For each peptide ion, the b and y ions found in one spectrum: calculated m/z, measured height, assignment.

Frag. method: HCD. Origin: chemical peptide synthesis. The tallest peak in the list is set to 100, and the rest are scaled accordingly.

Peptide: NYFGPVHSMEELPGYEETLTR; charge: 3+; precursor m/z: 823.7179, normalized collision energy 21
175.1190	1	y(1)
276.1666	2	y(2)
278.1135	11	b(2)
389.2507	1	y(3)
425.1819	7	b(3)
482.2034	1	b(4)
490.2984	2	y(4)
533.2642	100	y(9)^2
581.7529	2	b(10)^2
589.8062	6	y(10)^2
619.3409	4	y(5)
646.2742	28	b(11)^2
702.8163	25	b(12)^2
748.3835	7	y(6)
751.3427	3	b(13)^2
779.8534	2	b(14)^2
784.3691	1	y(13)^2
861.3851	2	b(15)^2
911.4469	3	y(7)
968.4683	10	y(8)
994.4751	2	y(17)^2
1022.9858	12	y(18)^2
1033.4561	2	b(9)
1065.5211	70	y(9)
1096.5200	26	y(19)^2
1162.4987	2	b(10)
1178.6052	2	y(10)
1291.5413	13	b(11)
1404.6252	27	b(12)

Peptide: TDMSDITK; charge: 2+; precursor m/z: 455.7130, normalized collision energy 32
147.1128	100	y(1)
217.0819	74	b(2)
248.1605	71	y(2)
361.2445	26	y(3)
476.2715	22	y(4)
563.3035	73	y(5)
694.3440	81	y(6)
809.3710	34	y(7)

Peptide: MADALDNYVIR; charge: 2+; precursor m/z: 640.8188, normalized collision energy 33
175.1190	28	y(1)
203.0849	36	b(2)
288.2030	18	y(2)
318.1118	68	b(3)
387.2714	14	y(3)
389.1489	20	b(4)
446.7480	1	y(7)^2
502.2330	3	b(5)
550.3348	14	y(4)
617.2599	1	b(6)
664.3777	49	y(5)
779.4046	100	y(6)
892.4887	60	y(7)
894.3662	1	b(8)
963.5258	40	y(8)
1078.5527	67	y(9)
1149.5898	27	y(10)